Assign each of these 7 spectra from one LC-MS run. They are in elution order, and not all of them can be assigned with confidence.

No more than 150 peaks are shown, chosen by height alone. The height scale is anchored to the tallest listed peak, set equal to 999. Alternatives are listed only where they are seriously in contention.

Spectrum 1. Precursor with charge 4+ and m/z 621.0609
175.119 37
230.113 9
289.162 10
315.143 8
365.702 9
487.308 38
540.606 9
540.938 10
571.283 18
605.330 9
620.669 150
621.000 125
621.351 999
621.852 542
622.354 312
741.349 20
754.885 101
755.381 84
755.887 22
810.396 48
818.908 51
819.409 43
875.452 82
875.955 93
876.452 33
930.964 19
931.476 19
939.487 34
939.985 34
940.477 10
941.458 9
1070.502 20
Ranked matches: {"SAASTWQLQGEQLVHDQN[+0.9840]GVRR": "85%"}
Share of listed intensity explained: 25%
From protein: Biotin carboxylase (mccA, Q88FM2)
Organism: Pseudomonas putida
Residues the ladder does not order: S1-A3, S4-W6, L8-Q9, G10-H15, Q17-N18, G19-R21
Peak identities: 175.119 (y(1)), 230.113 (b(3)), 315.143 (int WQ), 365.702 (y(6)++), 487.308 (y(4)), 754.885 (y(13)++), 755.381 (y(13)++ iso1), 755.887 (y(13)++ iso2), 810.396 (b(15)-NH3++), 818.908 (b(15)++), 819.409 (b(15)++ iso1), 875.452 (y(15)++), 875.955 (y(15)++ iso1), 876.452 (y(15)++ iso2), 930.964 (y(16)-NH3++), 939.487 (y(16)++), 939.985 (y(16)++ iso1)

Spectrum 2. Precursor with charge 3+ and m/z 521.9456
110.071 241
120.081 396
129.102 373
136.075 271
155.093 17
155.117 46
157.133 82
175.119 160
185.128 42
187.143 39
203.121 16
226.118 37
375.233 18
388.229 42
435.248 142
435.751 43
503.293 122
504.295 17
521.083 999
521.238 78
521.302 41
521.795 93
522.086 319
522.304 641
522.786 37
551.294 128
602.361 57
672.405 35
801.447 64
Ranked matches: {"ALGEAYENLVQTVR selected as M+1": "90%"}
Share of listed intensity explained: 17%
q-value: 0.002
From protein: Phosphate regulon transcriptional regulatory protein PhoB (phoB, Q88C63)
Organism: Pseudomonas putida
Residues the ladder does not order: A1-L2, G3-L9, T12-V13
Peak identities: 136.075 (immonium Y), 157.133 (a(2)), 175.119 (y(1)), 185.128 (b(2)), 375.233 (y(3)), 503.293 (y(4)), 504.295 (y(4) iso1), 602.361 (y(5))

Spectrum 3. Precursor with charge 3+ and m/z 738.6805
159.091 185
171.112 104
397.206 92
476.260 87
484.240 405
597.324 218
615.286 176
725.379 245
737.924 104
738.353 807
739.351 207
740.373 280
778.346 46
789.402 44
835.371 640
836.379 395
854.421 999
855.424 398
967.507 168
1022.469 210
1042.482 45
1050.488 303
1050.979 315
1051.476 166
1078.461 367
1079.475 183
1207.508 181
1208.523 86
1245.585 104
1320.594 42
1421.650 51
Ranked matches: {"LGGN[+0.9840]LEAHTLEGWGYNYYR": "70%", "LGGNLEAHTLEGWGYNYYR selected as M+1": "10%"}
Peak identities, assuming the first: 159.091 (immonium W), 171.112 (b(2)), 615.286 (y(4)), 778.346 (y(5)), 835.371 (y(6)), 836.379 (y(6) iso1), 1022.469 (y(17)++), 1078.461 (y(8)), 1207.508 (y(9)), 1320.594 (y(10)), 1421.650 (y(11))

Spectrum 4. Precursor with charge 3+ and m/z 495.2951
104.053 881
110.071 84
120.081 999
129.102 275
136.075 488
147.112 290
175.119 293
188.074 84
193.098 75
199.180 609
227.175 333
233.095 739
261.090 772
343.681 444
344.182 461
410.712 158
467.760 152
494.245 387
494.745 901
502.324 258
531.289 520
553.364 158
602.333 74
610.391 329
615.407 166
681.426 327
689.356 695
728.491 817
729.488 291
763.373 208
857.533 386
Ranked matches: {"QQATIFLAGPPLVK selected as M+1": "90%"}
Share of listed intensity explained: 24%
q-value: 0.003
From protein: Methylcrotonyl-CoA carboxylase biotin-containing subunit beta (mccB, Q88FM4)
Organism: Pseudomonas putida
Residues the ladder does not order: Q1-F6, P10-V13
Peak identities: 120.081 (immonium F), 129.102 (y(1)-H2O), 147.112 (y(1)), 553.364 (y(5)), 610.391 (y(6)), 681.426 (y(7)), 689.356 (b(6))

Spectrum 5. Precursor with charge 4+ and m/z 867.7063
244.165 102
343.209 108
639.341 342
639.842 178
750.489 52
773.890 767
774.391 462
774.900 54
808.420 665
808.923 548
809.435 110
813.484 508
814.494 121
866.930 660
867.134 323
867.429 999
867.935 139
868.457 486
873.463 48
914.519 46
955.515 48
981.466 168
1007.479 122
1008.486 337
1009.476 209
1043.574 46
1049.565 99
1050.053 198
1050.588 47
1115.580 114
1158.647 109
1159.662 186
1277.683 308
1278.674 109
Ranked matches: {"HIESIEQSLGTALFVQHAQGYELTPSGQALLK selected as M+2": "55%"}
Peak identities: 813.484 (y(8)), 814.494 (y(8) iso1), 914.519 (y(9))

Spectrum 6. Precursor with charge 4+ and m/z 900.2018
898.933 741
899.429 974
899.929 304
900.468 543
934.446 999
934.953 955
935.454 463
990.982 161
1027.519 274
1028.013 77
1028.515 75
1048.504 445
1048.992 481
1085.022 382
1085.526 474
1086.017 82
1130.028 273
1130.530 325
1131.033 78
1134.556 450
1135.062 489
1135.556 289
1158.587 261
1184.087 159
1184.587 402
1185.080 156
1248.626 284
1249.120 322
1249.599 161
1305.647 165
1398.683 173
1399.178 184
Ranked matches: {"VLASAVEMGELEVVDWANSREDMISIDAHAPLK selected as M+2": "60%"}
Peak identities: 1027.519 (y(18)++), 1028.013 (y(18)++ iso1), 1028.515 (y(18)++ iso2), 1085.022 (y(19)++), 1085.526 (y(19)++ iso1), 1134.556 (y(20)++), 1135.062 (y(20)++ iso1), 1135.556 (y(20)++ iso2), 1184.087 (y(21)++), 1184.587 (y(21)++ iso1), 1185.080 (y(21)++ iso2), 1248.626 (y(22)++), 1249.120 (y(22)++ iso1)

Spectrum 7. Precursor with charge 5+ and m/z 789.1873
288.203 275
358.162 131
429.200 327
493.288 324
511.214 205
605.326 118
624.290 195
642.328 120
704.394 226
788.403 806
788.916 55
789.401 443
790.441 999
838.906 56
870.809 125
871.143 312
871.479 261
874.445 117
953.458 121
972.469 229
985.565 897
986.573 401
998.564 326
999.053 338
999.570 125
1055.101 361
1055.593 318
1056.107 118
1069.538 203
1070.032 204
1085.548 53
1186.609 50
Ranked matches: {"GN[+0.9840]DGALILTDLPFMAHATPEQAFANSATLMQAGAHMVK selected as M+1": "40%", "GNDGALILTDLPFMAHATPEQAFANSATLMQAGAHMVK selected as M+2": "10%"}
Peak identities, assuming the first: 511.214 (b(6)-H2O), 624.290 (b(7)-H2O), 642.328 (y(6)), 838.906 (y(16)++), 874.445 (y(17)++), 953.458 (b(10)-H2O), 972.469 (y(9)), 1085.548 (y(10)), 1186.609 (y(11))

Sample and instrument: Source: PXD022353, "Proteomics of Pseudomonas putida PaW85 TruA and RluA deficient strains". Sampled organism(s): Pseudomonas putida KT2440. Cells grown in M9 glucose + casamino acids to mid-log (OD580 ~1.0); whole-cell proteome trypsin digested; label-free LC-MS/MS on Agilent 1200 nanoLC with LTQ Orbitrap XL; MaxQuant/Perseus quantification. Sample conditions: strain: PaW85 (KT2440 isogenic); material: whole cells; genotype: truA deletion; medium: M9 glucose + casamino acids; time: mid-log phase. The enzyme used for digestion was trypsin. The spectra were recorded on LTQ Orbitrap XL.